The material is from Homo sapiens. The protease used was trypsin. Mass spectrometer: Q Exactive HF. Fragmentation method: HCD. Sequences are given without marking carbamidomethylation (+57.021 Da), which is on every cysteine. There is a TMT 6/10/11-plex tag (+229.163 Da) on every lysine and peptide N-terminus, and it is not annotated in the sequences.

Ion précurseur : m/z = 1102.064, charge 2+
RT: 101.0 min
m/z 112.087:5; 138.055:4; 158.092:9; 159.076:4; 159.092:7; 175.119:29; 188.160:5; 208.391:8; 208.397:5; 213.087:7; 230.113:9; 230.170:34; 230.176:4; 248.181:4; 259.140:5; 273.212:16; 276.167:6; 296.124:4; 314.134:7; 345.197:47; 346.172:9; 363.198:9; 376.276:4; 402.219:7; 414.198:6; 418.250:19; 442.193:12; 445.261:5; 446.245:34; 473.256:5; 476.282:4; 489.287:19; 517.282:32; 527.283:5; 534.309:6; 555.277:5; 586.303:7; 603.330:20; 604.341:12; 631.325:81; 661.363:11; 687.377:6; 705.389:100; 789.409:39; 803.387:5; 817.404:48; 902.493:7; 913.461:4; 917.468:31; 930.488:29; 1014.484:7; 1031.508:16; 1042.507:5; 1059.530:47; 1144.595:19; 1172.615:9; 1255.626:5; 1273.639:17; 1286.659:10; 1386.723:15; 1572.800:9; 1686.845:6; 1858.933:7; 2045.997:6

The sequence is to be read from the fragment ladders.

At charge 2+, a precursor m/z of 1102.064 gives a neutral mass of 2202.113 Da.

Here is the y series, read from the C-terminus and starting from water plus a proton (19.018):
y1 175.119: +156.101 = R
y2 276.167: +101.048 = T
y3 363.198: +87.031 = S
y4 476.282: +113.084 = L/I
y ion 604.341: +128.059 = possibly Q, or A + G (order not shown)
y ion 705.389: +101.048 = T
y ion 917.468: +212.079 = possibly D + P (order not shown)
y ion 1031.508: +114.040 = N
y ion 1144.595: +113.087 = L/I
y ion 1273.639: +129.044 = E
y ion 1386.723: +113.084 = L/I
y ion 1572.800: +186.077 = W
y ion 1686.845: +114.045 = N
y ion 1858.933: +172.088 = possibly A + T (order not shown)
Difference between MH+ and the last y ion: 344.19 = D with the terminal +229.16

b-ion ladder, read starting at the N-terminus, from a single proton (1.007):
b1 345.197: +344.190 = D with the terminal +229.16
b2 446.245: +101.048 = T
b3 517.282: +71.037 = A
b4 631.325: +114.043 = N
b5 817.404: +186.079 = W
b6 930.488: +113.084 = L/I
b7 1059.530: +129.042 = E
b8 1172.615: +113.085 = L/I
b9 1286.659: +114.044 = N

What the steps support is DTANWLELN[gap 212.079]T[gap 128.059]LSTR; they leave the rest open. I and L are not distinguished.

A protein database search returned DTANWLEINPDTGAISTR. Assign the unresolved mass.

212.079: PD, 212.080 by calculation
128.059: GA, 128.059 by calculation
Calculated mass 2202.112 Da; observed 2202.113 Da.

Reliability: 99%
Annotation: {"y7": 705.389, "b4": 631.325, "b5": 817.404, "b1": 345.197, "b7": 1059.530, "a5": 789.409, "b2": 446.245, "cleaved tag": 230.170, "b3": 517.282, "y9": 917.468, "b6": 930.488, "y1": 175.119, "a4": 603.330, "a2": 418.250, "a3": 489.287, "y11": 1144.595, "y12": 1273.639, "y10": 1031.508, "y13": 1386.723, "y6": 604.341, "int PDTGA": 442.193, "b9": 1286.659, "int TGA": 230.113, "b8": 1172.615, "y1-NH3": 158.092, "y3-NH3": 346.172, "y14": 1572.800, "y3": 363.198, "a6": 902.493, "y10-NH3": 1014.484, "W immonium": 159.092, "y17": 1858.933, "int PD": 213.087, "int PDT": 314.134, "y15": 1686.845, "y7-H2O": 687.377, "y2": 276.167, "y12-H2O": 1255.626, "R-NH3 immonium": 112.087, "y2-NH3": 259.140, "y8-NH3": 803.387, "b7-NH3": 1042.507, "int PDTGAI": 555.277, "y4": 476.282, "int TG": 159.076, "b6-NH3": 913.461, "int PDT-H2O": 296.124}